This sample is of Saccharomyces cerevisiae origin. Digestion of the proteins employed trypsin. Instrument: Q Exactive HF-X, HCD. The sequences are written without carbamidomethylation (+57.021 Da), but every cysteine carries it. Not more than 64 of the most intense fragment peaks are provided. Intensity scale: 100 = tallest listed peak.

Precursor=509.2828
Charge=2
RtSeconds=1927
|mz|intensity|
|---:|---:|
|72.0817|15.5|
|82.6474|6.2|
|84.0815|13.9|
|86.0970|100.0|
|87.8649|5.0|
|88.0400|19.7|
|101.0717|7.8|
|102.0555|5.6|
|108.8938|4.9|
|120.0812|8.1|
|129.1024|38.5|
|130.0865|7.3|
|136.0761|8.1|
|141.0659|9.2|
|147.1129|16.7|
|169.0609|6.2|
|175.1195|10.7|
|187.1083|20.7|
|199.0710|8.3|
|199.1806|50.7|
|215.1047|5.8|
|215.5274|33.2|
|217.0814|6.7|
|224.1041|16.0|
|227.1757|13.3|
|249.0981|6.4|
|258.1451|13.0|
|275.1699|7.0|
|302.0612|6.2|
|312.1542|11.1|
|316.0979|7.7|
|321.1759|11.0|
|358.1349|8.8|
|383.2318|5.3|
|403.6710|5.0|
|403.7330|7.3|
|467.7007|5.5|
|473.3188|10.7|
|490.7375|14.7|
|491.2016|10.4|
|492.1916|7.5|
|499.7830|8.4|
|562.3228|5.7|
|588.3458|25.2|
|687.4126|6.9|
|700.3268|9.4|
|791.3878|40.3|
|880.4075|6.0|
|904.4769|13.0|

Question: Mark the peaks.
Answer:
84.0815  imm K-NH3
86.0970  imm L/I
88.0400  imm D
101.0717  imm Q
129.1024  y1-H2O
130.0865  y1-NH3
147.1129  y1
199.1806  a2
227.1757  b2
321.1759  y3
358.1349  internal-NDQ
562.3228  y5
791.3878  y7
904.4769  y8

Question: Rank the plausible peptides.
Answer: LLNDQISSK (confidence 0.98)

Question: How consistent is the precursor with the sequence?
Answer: The computed m/z is 509.2824; the error is therefore +0.8 ppm.

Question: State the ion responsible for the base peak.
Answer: The ion at m/z 86.0970 is imm L/I, corresponding to the immonium ion of leucine or isoleucine.

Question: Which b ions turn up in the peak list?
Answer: b2.